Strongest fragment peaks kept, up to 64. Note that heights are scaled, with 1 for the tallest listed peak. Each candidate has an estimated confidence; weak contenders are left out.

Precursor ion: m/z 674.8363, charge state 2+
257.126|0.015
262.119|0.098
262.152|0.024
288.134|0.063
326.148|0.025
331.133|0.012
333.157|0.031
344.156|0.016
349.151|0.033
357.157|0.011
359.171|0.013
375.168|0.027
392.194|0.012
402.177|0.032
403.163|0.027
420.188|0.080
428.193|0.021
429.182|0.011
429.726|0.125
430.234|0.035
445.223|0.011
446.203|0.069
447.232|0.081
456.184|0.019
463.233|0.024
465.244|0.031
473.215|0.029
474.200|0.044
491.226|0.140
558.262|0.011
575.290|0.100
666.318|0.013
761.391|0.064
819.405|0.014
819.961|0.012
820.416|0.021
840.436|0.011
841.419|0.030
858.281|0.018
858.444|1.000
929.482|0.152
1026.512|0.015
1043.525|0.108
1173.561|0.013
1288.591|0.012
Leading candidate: ASFNAPSVQGQSR
Conf.: very strong, 99%
PTMs: none
Elemental formula: C56H89N19O20
Calculated monoisotopic mass: 1347.6531 Da
Precursor mass error: +3.6 ppm
Explained intensity: 86%
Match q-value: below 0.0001
Source protein: Polyketide synthase type I (MXAN_3619, Q1D6B7)
Stretches of unproven order: A1-F3, S7-V8, G10-Q11, S12-R13
Fragment matches: 858.444 (y8) | 929.482 (y9) | 491.226 (b5) | 429.726 (y8(2+)) | 1043.525 (y10) | 575.290 (y5) | 262.119 (internal FN) | 447.232 (y4) | 420.188 (b4) | 761.391 (y7) | 288.134 (b3-18) | 474.200 (b5-17) | 349.151 (internal SFN) | 402.177 (b4-18) | 465.244 (y9(2+)) | 333.157 (internal FNA) | 841.419 (y8-17) | 473.215 (b5-18) | 403.163 (b4-17) | 262.152 (y2) | 463.233 (a5) | 666.318 (prec-17(2+)) | 1173.561 (y11-17) | 392.194 (a4) | 840.436 (y8-18) | 558.262 (y5-17)

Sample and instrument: Species sampled: Myxococcus xanthus DK 1622. Digested with trypsin. Fragment spectra were generated by HCD and measured on Orbitrap Exploris 480.